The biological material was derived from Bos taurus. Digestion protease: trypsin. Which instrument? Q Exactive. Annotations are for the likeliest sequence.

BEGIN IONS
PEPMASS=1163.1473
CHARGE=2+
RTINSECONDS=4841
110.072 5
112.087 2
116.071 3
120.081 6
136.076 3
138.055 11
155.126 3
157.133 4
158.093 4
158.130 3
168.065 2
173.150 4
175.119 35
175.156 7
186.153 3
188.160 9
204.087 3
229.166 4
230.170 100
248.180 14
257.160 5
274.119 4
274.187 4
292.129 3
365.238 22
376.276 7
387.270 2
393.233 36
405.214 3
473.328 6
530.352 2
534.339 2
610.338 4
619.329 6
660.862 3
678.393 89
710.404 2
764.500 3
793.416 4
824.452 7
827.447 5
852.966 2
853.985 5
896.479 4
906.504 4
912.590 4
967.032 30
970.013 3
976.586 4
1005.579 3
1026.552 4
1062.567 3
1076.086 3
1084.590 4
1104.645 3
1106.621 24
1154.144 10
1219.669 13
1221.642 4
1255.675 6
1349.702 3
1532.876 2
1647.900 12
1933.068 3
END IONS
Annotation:
tag ion	230.170
y6	678.393
b1	393.233
y1	175.119
y15 2+	967.032
y10	1106.621
a1	365.238
b6	1219.669
b10	1647.900
parent-H2O 2+	1154.144
b10 2+	824.452
b3	619.329
immonium F	120.081
int PEK(+229.16)QD	827.447
y13 2+	853.985
y2-NH3	257.160
int GSF-H2O	274.119
b14 2+	1026.552
y11	1221.642
y8	906.504
y7	793.416
b12 2+	896.479
y2	274.187
y1-NH3	158.093
b4	976.586
b13 2+	970.013
b5	1104.645
int GSFI	405.214
b15 2+	1076.086
y15	1933.068
immonium Y	136.076
y9	1005.579
int GSF	292.129
y12	1349.702
immonium R-NH3	112.087
b8 2+	710.404
y4	534.339
y3	387.270
b11 2+	852.966
b9	1532.876
Putative peptide: (+229.16)-YPEK(+229.16)QDTVIDGSFIVR - 50%; alternatively (+229.16)-YPEK(+229.16)QDTVLDGSFIVR - 50%
Leucine and isoleucine cannot be told apart here.